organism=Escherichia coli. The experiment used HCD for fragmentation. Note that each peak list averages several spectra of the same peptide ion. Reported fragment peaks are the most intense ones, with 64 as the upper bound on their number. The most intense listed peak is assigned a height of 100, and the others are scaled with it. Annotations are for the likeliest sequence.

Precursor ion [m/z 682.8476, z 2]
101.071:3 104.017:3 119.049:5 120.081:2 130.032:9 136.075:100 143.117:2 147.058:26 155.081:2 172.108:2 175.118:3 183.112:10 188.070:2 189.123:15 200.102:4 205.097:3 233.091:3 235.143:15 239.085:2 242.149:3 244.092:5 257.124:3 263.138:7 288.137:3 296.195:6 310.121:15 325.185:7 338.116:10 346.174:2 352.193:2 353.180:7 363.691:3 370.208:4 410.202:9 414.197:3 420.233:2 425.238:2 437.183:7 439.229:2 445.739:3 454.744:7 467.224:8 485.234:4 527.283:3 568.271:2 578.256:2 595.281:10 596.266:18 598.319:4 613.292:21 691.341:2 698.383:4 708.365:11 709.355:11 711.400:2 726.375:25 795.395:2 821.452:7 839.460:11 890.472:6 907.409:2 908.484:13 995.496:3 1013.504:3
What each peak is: 101.071: a1; 136.075: imm(Y); 172.108: a2; 189.123: y2; 200.102: b2; 235.143: int. YV-CO; 242.149: int. AGL; 244.092: int. GGE; 257.124: b3; 263.138: int. YV; 288.137: int. IC[Propionamide]; 310.121: int. C[Propionamide]Y-CO; 338.116: int. C[Propionamide]Y; 353.180: b4-NH3; 370.208: b4; 410.202: b5-NH3; 437.183: int. C[Propionamide]YV; 467.224: b6-NH3; 595.281: b7-H2O; 596.266: b7-NH3; 613.292: b7; 698.383: a8; 708.365: b8-H2O; 709.355: b8-NH3; 726.375: b8; 821.452: b9-H2O; 839.460: b9; 1013.504: b10
Top candidate: QAGLGGEIIC[Propionamide]YVA
Estimated probability: 99%
Matched intensity: 69% | Bond coverage: 8 of 12 | Taxon: Escherichia coli | Stretches of unproven order: Q1-A2, G5-E7, V12-A13